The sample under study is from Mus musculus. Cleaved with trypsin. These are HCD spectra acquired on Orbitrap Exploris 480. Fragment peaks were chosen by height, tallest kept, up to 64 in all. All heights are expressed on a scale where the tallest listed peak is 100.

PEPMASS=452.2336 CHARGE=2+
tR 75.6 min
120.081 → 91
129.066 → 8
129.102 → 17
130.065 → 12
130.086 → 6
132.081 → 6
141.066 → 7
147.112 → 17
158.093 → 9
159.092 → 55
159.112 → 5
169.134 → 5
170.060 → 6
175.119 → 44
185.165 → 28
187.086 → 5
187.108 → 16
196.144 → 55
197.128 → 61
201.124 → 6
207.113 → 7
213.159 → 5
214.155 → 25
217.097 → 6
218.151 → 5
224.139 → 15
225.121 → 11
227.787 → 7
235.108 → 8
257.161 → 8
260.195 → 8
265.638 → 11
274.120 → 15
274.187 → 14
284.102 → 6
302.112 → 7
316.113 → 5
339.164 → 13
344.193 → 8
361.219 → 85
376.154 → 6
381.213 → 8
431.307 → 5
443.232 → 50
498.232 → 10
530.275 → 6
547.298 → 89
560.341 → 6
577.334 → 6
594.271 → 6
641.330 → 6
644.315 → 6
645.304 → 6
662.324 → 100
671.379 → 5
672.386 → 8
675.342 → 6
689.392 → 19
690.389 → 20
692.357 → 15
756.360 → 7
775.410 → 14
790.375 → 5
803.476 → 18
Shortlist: {"QLDWSVR": "fairly high, 90%"}
Modifications: none | Monoisotopic mass: 902.4610 Da | Error: -9.3 ppm | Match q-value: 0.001 | Protein match: Ceramide synthase 5 (Cers5, Q9D6K9) | Position in protein: 114-120 | Species: Mus musculus
Fragment assignments:
120.081 → 91 "?"
129.066 → 8 "?"
129.102 → 17 "?"
130.065 → 12 "?"
130.086 → 6 "?"
132.081 → 6 "?"
141.066 → 7 "?"
147.112 → 17 "?"
158.093 → 9 "y1-NH3"
159.092 → 55 "imm(W)"
159.112 → 5 "internal SV-CO"
169.134 → 5 "?"
170.060 → 6 "?"
175.119 → 44 "y1"
185.165 → 28 "?"
187.086 → 5 "?"
187.108 → 16 "internal SV"
196.144 → 55 "?"
197.128 → 61 "?"
201.124 → 6 "?"
207.113 → 7 "?"
213.159 → 5 "?"
214.155 → 25 "a2"
217.097 → 6 "?"
218.151 → 5 "?"
224.139 → 15 "b2-H2O"
225.121 → 11 "b2-NH3"
227.787 → 7 "?"
235.108 → 8 "?"
257.161 → 8 "y2-NH3"
260.195 → 8 "?"
265.638 → 11 "y4-NH3^2"
274.120 → 15 "internal WS"
274.187 → 14 "y2"
284.102 → 6 "?"
302.112 → 7 "internal DW"
316.113 → 5 "?"
339.164 → 13 "b3-H2O"
344.193 → 8 "y3-NH3"
361.219 → 85 "y3"
376.154 → 6 "?"
381.213 → 8 "?"
431.307 → 5 "?"
443.232 → 50 "precursor-H2O^2"
498.232 → 10 "?"
530.275 → 6 "y4-NH3"
547.298 → 89 "y4"
560.341 → 6 "?"
577.334 → 6 "?"
594.271 → 6 "?"
641.330 → 6 "?"
644.315 → 6 "y5-H2O"
645.304 → 6 "y5-NH3"
662.324 → 100 "y5"
671.379 → 5 "?"
672.386 → 8 "?"
675.342 → 6 "?"
689.392 → 19 "?"
690.389 → 20 "?"
692.357 → 15 "?"
756.360 → 7 "?"
775.410 → 14 "y6"
790.375 → 5 "?"
803.476 → 18 "?"